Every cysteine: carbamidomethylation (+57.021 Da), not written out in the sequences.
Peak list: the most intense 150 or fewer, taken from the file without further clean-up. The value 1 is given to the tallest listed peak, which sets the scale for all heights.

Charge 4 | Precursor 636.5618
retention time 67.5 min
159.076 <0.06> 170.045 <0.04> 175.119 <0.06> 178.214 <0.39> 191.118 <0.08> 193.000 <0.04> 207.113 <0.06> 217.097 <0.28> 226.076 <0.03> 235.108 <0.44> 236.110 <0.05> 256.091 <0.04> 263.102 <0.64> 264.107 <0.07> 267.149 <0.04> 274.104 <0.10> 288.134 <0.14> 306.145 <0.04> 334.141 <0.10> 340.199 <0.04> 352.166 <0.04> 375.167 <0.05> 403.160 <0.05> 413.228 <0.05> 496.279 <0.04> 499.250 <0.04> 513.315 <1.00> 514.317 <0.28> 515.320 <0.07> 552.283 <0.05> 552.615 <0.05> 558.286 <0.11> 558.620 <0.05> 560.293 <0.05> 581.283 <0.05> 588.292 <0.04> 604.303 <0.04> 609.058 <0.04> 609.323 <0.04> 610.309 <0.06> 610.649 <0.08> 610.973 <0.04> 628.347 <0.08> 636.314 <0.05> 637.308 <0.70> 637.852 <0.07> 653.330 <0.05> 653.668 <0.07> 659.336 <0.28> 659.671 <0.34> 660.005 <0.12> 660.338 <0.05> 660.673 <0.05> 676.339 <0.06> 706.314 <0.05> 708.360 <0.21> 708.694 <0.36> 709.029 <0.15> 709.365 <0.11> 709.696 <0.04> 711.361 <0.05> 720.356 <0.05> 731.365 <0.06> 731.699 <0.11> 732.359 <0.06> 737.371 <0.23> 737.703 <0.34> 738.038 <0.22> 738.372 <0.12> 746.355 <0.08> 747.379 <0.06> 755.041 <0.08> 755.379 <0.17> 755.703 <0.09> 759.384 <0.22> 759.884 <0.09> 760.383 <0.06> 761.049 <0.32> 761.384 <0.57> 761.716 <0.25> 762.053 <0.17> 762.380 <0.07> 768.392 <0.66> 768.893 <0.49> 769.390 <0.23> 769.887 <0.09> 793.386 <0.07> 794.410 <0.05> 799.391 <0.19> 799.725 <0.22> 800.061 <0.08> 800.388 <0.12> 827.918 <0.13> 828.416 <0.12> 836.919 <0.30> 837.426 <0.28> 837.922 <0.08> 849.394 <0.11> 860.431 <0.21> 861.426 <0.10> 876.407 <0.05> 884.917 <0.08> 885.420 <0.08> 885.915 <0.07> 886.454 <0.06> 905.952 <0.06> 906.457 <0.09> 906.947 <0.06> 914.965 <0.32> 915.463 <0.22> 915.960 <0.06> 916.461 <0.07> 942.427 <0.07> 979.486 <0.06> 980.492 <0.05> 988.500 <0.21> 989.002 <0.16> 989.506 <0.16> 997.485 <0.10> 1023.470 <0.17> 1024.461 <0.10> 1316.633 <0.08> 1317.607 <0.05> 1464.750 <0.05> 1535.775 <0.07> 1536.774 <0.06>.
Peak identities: y1 +R 175.12, y4 +PQL 513.32, y5 +D 628.35, y6 +M 759.38, y7 +T 860.43, y8 +H 997.49, y8^2 499.25, y12 1535.78, y12^2 768.39, y13^2 +H 836.92, y13^3 558.29, y14^2 +V 886.45, y15^2 +G 914.97, y15^3 610.31, y16^2 +F 988.50, y16^3 659.34, y17^3 +F 708.36, y18^3 +S 737.37, y19^3 +A 761.05, y20^3 +D 799.39, b2 +FD 263.10, b3 +A 334.14, y8-H2O 979.49, y13-H2O^2 827.92, y15-H2O^2 905.95, y15-NH3^2 906.46, b4-H2O 403.16, a2 235.11, a3 306.15, int. AS 159.08, int. DAS-H2O 256.09, int. DAS 274.10, int. PK[GG] 340.20, int. FFG 352.17, a2 13C 236.11, b2 13C 264.11, y4 13C 514.32, y4 13C2 515.32, y13^3 13C 558.62, y15^3 13C 610.65, y16^3 13C 659.67, y16^3 13C2 660.01, y16^3 13C3 660.34, y17^3 13C 708.69, y17^3 13C2 709.03, y17^3 13C3 709.37, y18^3 13C 737.70, y18^3 13C2 738.04, y18^3 13C3 738.37, y6 13C 760.38, y19^3 13C 761.38, y19^3 13C2 761.72, y19^3 13C3 762.05, y12^2 13C 768.89, y12^2 13C2 769.39, y12^2 13C3 769.89, y20^3 13C 799.73, y20^3 13C2 800.06, y13-H2O^2 13C 828.42, y13^2 13C 837.43, y13^2 13C2 837.92, y15^2 13C 915.46, y15^2 13C2 915.96, y15^2 13C3 916.46, y8-H2O 13C 980.49, y16^2 13C 989.00, y16^2 13C2 989.51, y12 13C 1536.77
Best match: FDASFFGVHPK[GG]QAHTMDPQLR (confident)
Molecular formula: C114H167N33O32S
Calculated monoisotopic mass: 2542.2176 Da
Intensity explained: 71%
Bonds covered: 15 of 20
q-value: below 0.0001
Protein's organism: Homo sapiens
Observed mass: 2542.218 Da

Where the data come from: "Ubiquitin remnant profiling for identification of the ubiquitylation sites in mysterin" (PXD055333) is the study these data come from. The sample under study is from Homo sapiens. The digestion used trypsin. The spectra come from Orbitrap Fusion Lumos, and fragmentation was by HCD.